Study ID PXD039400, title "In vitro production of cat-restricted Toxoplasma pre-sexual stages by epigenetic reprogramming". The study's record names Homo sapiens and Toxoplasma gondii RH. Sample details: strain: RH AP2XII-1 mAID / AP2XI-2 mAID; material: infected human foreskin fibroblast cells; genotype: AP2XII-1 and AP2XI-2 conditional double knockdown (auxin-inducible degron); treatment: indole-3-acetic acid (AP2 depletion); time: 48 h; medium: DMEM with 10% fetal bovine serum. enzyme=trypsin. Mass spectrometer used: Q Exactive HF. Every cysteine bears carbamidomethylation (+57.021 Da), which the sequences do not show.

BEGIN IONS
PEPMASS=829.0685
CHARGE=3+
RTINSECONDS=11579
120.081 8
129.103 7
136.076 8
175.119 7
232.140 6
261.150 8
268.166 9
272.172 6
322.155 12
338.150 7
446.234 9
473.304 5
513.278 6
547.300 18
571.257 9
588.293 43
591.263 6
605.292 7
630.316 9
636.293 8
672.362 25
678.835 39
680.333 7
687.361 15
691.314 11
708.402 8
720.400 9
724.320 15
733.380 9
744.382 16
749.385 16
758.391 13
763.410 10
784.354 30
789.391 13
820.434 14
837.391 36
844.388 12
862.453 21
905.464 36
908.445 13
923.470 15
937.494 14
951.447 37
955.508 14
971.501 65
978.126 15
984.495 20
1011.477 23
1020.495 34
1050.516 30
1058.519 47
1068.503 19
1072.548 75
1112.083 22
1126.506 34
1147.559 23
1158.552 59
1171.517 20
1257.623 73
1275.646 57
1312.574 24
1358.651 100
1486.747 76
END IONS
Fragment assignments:
m/z 175.119: y1
m/z 446.234: y4
m/z 724.320: y6
m/z 984.495: y8
m/z 1158.552: y10
m/z 1257.623: y11
m/z 1358.651: y12
m/z 1068.503: y20^2
m/z 1020.495: b18^2
m/z 571.257: y10-NH3^2
m/z 789.391: y14-NH3^2
m/z 1011.477: b18-H2O^2
m/z 322.155: a2
m/z 120.081: imm F
m/z 136.076: imm Y
Peptide matches:
#1 WYSQAGTPHVTVSSFIYDAAER, 90%
PTMs: none
Precursor mass error: +5.1 ppm
Share of listed intensity explained: 28%
Species: Toxoplasma gondii
Residues whose order the peaks leave open: W1-Y2, S3-V10, F15-I16, Y17-D18, A19-E21